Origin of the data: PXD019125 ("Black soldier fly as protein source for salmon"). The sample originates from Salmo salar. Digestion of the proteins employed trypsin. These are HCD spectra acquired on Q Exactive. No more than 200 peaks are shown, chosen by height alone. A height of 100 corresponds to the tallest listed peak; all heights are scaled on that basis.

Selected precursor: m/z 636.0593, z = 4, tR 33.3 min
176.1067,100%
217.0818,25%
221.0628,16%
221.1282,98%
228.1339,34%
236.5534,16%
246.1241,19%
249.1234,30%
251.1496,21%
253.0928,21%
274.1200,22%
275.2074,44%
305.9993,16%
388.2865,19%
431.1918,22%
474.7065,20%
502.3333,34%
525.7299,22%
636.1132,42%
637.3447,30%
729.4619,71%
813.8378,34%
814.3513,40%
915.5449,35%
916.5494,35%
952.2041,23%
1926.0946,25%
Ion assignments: 275.2074 [y2]; 388.2865 [y3]; 502.3333 [y4]; 729.4619 [y6]; 915.5449 [y7]; 249.1234 [b2]; 813.8378 [b13²⁺]; 221.1282 [a2]; 217.0818 [int(TD)]; 228.1339 [int(NL)]; 246.1241 [int(SW-CO)]; 251.1496 [int(HL)]; 253.0928 [int(HD)]; 274.1200 [int(SW)]; 916.5494 [y7 iso1]
Proposed sequence: FTDDDKHDHLSWEWNLNIKK (prob. 90%)
Mods: none
Molecular formula: C115H165N31O35
Calculated monoisotopic mass: 2540.2084 Da
Precursor mass error: -0.1 ppm
Explained intensity: 59%
Backbone bonds with an ion: 6 of 19
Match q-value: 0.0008
Measured neutral mass: 2540.208 Da
Residues the ladder does not order: F1-T2, D3-E13, N15-L16